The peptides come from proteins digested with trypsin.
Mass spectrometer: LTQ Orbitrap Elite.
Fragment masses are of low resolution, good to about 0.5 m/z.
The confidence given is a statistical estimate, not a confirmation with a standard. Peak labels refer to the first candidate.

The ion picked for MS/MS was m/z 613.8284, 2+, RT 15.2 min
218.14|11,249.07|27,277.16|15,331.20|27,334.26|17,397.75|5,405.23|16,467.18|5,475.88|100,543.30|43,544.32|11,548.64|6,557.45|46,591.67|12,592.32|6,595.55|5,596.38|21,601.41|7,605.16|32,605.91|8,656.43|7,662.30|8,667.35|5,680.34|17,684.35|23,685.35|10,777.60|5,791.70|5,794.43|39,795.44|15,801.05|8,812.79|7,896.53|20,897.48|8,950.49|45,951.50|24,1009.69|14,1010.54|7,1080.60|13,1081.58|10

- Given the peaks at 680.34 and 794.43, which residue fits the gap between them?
  Gap of 114.09 observed, consistent with residue mass 114.04 for asparagine (N).

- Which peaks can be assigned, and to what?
  218.14 y2; 249.07 a2; 277.16 b2; 331.20 y3; 334.26 b3; 397.75 y7²⁺; 405.23 a4; 475.88 y9²⁺; 543.30 y5; 544.32 y5 iso1; 557.45 y10²⁺; 605.16 p-H2O²⁺; 656.43 a6; 662.30 y6-H2O; 667.35 b6-NH3; 680.34 y6; 684.35 b6; 685.35 b6 iso1; 794.43 y7; 795.44 y7 iso1; 896.53 b8; 897.48 b8 iso1; 950.49 y9; 951.50 y9 iso1; 1080.60 b10; 1081.58 b10 iso1

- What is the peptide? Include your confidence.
  LYGVNHPDIAK (0.99)

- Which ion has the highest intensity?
  The annotation at m/z 475.88 is y9²⁺, which stands for the last 9 residues (GVNHPDIAK), charge 2+.

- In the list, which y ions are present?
  y2, y3, y5, y6, y7, y9 and y10.

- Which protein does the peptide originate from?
  Pentacotripeptide-repeat region of PRORP domain-containing protein (Tb03.5L5.360, Q580V1), residues 508 to 518.

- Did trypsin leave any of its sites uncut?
  Zero missed sites.